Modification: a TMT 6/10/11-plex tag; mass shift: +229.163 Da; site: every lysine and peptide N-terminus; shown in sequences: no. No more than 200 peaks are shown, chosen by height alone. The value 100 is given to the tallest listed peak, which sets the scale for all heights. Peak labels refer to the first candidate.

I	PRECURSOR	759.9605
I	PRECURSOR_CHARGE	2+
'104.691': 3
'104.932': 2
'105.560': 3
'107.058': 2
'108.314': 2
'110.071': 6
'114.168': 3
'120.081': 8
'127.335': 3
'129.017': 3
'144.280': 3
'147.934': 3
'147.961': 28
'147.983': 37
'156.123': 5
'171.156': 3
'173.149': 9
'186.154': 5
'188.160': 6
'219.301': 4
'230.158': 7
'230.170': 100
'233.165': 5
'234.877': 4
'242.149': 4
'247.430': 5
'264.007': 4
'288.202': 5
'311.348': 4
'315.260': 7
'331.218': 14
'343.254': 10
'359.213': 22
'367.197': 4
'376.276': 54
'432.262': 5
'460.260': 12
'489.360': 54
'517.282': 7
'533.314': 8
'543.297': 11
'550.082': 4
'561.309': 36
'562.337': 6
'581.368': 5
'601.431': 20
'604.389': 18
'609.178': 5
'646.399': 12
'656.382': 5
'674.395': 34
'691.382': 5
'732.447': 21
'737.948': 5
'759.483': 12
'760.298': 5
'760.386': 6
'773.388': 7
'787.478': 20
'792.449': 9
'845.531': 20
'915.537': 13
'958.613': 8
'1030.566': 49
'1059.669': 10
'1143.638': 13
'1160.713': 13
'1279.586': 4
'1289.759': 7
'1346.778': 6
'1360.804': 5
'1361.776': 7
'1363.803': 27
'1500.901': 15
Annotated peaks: 376.276 y1+ +K, 489.360 y2+ +L, 604.389 y3+ +D, 732.447 y4+ +Q, 845.531 y5+ +I, 958.613 y6+ +I, 1059.669 y7+ +T, 1160.713 y8+ +T, 359.213 b1+ +E, 460.260 b2+ +T, 561.309 b3+ +T, 674.395 b4+ +I, 787.478 b5+ +I, 915.537 b6+ +Q, 1030.566 b7+ +D, 1143.638 b8+ +L, 543.297 b3-H2O+, 656.382 b4-H2O+, 331.218 a1+, 432.262 a2+, 533.314 a3+, 646.399 a4+, 759.483 a5+, 242.149 internal IQ, 230.170 cleaved tag
Matches:
1) ETTIIQDLK [99%]
Chemical formula: C62[13C]8H121N13[15N]2O21
Calculated monoisotopic mass: 1517.9071 Da
Mass error: -0.4 ppm
Bonds covered: 8 of 8
Precursor neutral mass: 1517.906 Da

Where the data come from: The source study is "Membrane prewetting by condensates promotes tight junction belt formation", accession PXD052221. The sample originates from Canis lupus familiaris. Proteolytic enzyme: trypsin. Instrument = Orbitrap Fusion Lumos.